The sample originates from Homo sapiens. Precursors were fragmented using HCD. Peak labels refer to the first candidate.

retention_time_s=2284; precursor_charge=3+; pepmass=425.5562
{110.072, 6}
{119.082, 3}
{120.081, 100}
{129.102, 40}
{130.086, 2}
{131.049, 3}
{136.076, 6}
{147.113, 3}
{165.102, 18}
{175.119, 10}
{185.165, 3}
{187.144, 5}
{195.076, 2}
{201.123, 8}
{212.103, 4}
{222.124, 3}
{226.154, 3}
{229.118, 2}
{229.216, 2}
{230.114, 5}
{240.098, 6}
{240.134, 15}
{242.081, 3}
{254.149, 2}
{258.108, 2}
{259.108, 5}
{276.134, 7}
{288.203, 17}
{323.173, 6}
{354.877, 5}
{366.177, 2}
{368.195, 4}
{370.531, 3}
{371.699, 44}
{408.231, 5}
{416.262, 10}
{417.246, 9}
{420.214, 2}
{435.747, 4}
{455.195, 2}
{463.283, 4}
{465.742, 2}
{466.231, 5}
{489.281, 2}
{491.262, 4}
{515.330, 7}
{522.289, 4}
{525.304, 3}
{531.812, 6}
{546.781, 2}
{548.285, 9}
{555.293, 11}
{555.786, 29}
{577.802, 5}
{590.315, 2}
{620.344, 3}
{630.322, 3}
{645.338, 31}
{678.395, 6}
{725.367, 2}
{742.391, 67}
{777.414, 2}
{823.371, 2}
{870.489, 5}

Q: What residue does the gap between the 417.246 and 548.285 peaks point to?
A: Peak-to-peak difference 131.039; matches methionine (M), residue mass 131.040.

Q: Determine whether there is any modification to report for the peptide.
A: No, there is none to report.

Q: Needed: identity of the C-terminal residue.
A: Arginine [R].

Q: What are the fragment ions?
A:
175.119: y1
288.203: y2
417.246: y3
548.285: y4
645.338: y5
323.173: y5^2+
742.391: y6
371.699: y6^2+
870.489: y7
435.747: y7^2+
276.134: b2
630.322: b5
725.367: y6-NH3
491.262: y8-H2O^2+
555.293: y9-H2O^2+
555.786: y9-NH3^2+
259.108: b2-NH3
226.154: internal KP
230.114: internal QE-CO
240.098: internal QE-H2O
258.108: internal QE
455.195: internal PPME
120.081: immonium F

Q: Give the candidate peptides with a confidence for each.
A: FQEKPPMEIR (confidence 0.99)

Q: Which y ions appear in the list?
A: y1, y2, y3, y4, y5, y6 and y7.

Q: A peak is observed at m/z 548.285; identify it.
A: m/z 548.285 corresponds to y4, i.e. the last 4 residues (MEIR), charge 1+.